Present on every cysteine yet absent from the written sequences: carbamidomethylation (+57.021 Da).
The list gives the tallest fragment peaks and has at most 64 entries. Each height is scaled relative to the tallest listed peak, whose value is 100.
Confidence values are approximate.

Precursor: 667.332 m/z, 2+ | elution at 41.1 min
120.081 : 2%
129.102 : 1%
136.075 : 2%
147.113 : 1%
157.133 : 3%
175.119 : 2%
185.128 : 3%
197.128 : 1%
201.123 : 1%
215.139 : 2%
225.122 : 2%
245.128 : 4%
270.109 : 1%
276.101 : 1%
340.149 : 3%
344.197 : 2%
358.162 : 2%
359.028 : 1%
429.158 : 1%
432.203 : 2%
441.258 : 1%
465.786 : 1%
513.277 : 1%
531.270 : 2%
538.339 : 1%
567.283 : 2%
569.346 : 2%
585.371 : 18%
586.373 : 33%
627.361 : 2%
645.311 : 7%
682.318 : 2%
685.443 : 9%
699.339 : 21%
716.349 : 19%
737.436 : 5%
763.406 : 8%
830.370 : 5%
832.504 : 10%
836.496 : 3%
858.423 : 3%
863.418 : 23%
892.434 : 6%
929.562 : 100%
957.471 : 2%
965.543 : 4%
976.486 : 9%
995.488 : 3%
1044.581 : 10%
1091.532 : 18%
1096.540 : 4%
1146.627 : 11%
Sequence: ELDLFANVRPC
Estimated confidence: very strong, 99%
Modifications: only the fixed ones; Formula: C58H92N16O18S; Explained intensity: 24%; Bonds covered: 8 of 10; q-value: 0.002; Protein match: Isopropylmalate dehydrogenase-like domain-containing protein (PPAR00522_LOCUS17778, A0A7S0VFD1); Observed mass: 1332.649 Da; Peptide ends: one end was not made by the enzyme
Peaks accounted for: Imm-F 120.081, a(2)+ 215.139, b(2)-H2O+ 225.122, y(2)+ 276.101, b(3)-H2O+ 340.149, b(3)+ 358.162, y(3)+ 432.203, int. ANVR 441.258, y(4)+ 531.270, y(5)+ 645.311, y(6)+ 716.349, y(7)+ 863.418, y(8)+ 976.486, y(9)+ 1091.532

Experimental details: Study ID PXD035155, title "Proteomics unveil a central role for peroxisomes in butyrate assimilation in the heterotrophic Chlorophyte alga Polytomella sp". Biological source: Polytomella sp. SAG 198.80. Sample details: strain: SAG 198.80; material: cells; medium: HBP medium with butyrate (1 gC/L); time: exponential growth phase. Peptides were produced with trypsin as the protease. MS used: Q Exactive HF.